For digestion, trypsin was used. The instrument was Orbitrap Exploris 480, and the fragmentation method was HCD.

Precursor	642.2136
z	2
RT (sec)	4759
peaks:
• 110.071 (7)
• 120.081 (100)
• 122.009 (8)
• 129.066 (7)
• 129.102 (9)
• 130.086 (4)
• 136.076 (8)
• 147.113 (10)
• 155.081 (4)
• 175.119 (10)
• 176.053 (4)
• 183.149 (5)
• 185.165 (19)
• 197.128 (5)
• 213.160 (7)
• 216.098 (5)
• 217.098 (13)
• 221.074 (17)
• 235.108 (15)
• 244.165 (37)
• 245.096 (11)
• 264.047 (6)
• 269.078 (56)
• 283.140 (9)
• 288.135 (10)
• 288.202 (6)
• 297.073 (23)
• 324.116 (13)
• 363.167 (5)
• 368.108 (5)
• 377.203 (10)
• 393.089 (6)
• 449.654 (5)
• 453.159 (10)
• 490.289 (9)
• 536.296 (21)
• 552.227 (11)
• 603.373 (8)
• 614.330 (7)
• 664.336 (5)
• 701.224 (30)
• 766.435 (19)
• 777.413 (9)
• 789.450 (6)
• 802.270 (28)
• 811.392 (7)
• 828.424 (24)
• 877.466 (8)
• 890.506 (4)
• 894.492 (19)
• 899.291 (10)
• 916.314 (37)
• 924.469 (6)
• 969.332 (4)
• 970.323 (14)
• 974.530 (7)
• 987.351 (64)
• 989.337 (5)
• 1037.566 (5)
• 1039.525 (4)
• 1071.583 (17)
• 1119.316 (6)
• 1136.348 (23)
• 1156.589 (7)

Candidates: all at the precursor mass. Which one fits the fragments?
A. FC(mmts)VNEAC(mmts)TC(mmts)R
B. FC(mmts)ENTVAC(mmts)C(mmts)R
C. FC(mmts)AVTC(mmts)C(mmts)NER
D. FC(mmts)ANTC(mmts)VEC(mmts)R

D, that is, FC(mmts)ANTC(mmts)VEC(mmts)R. Matched b and y ions stand at 5 for A, 5 for B, 6 for C and 11 for D.

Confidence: 0.99
Fragment ions:
ion	m/z
imm(F)	120.081
y(1)	175.119
internal NT	216.098
a(2)	269.078
b(2)	297.073
y(2)	324.116
b(3)	368.108
y(7)-H2O++	449.654
y(3)	453.159
y(4)	552.227
y(5)	701.224
y(6)	802.270
y(7)-NH3	899.291
y(7)	916.314
y(8)-H2O	969.332
y(8)-NH3	970.323
y(8)	987.351
y(9)-NH3	1119.316
y(9)	1136.348